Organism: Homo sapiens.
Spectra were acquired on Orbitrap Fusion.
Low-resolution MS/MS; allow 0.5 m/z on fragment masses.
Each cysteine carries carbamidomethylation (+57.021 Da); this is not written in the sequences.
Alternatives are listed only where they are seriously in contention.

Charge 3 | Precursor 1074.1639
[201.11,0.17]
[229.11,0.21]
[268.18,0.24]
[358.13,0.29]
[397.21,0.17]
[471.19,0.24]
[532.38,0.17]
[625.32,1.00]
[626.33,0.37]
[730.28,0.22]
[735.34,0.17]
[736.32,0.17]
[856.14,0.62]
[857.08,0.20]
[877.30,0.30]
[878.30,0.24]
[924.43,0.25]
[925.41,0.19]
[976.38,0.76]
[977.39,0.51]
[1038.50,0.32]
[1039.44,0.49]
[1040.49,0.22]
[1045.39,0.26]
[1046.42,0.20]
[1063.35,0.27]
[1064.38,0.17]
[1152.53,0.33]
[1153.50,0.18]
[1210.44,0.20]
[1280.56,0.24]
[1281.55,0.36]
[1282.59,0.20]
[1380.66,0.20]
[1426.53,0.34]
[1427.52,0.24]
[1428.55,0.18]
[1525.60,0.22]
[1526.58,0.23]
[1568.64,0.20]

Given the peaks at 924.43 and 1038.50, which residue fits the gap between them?
The peaks are 114.07 apart, matching asparagine (N) with residue mass 114.04.

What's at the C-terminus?
Lysine, i.e. K.

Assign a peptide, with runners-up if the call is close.
HGFESGDFVSFSEVQGMVELNGNQPMEIK(+8.01) [0.99]

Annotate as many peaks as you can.
y5 = 625.32, b9 = 976.38, b16++ = 856.14, b9 isotope = 977.39, y5 isotope = 626.33, b13 = 1426.53, y9 = 1038.50, b8 = 877.30, b10 = 1063.35, b10-H2O = 1045.39, y8 = 924.43, y11 = 1280.56, b13 isotope = 1427.52, y2 = 268.18, b4 = 471.19, b14 isotope = 1526.58, b7 = 730.28, b14 = 1525.60, b11 = 1210.44, b10-H2O isotope = 1046.42, y8 isotope = 925.41, y6-H2O = 735.34, y3 = 397.21, b10 isotope = 1064.38, b10++ = 532.38

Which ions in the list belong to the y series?
y2, y3, y5, y8, y9 and y11.

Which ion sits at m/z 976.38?
The ion observed at m/z 976.38 is b9. It represents the first 9 residues (HGFESGDFV), charge 1+.

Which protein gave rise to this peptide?
Ubiquitin-like modifier-activating enzyme 1 (UBA1, P22314), residues 240 to 268.